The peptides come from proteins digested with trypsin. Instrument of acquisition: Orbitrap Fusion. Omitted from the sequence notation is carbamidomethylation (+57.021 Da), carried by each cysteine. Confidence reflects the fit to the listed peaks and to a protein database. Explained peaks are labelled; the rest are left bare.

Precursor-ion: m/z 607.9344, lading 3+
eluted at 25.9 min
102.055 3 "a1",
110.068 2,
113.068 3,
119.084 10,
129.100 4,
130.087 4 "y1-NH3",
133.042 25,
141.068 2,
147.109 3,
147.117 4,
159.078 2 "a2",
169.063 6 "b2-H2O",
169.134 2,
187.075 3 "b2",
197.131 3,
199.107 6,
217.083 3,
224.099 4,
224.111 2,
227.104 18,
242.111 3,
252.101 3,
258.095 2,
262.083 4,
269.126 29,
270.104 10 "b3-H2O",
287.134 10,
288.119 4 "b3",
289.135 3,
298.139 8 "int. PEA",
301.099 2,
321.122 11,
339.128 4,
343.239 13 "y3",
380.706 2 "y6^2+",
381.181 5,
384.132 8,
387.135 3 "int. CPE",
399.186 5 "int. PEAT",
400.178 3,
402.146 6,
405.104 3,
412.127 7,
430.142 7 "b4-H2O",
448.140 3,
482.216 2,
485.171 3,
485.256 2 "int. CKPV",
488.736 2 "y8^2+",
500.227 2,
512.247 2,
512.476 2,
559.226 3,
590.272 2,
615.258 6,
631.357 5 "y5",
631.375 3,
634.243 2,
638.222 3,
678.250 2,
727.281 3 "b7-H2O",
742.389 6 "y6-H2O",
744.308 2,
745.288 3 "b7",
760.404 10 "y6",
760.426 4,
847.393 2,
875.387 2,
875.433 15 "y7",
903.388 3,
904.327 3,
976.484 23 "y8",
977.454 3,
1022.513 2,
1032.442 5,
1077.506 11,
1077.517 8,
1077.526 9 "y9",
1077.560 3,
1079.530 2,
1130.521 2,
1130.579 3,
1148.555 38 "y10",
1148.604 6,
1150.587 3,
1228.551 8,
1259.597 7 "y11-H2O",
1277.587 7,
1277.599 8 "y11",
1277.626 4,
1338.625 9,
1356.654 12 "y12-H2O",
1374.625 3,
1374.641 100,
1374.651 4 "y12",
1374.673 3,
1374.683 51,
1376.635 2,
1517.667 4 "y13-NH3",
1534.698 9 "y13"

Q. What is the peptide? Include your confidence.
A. EGTCPEATTDECKPVK 99%

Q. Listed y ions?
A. y3, y5, y6, y7, y8, y9, y10, y11, y12 and y13.

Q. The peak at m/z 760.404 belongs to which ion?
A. Identity of m/z 760.404: y6 - the last 6 residues (ECKPVK), charge 1+.

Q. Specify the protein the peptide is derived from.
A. Serotransferrin (TF, A5A6I6, Pan troglodytes), residues 347 to 362.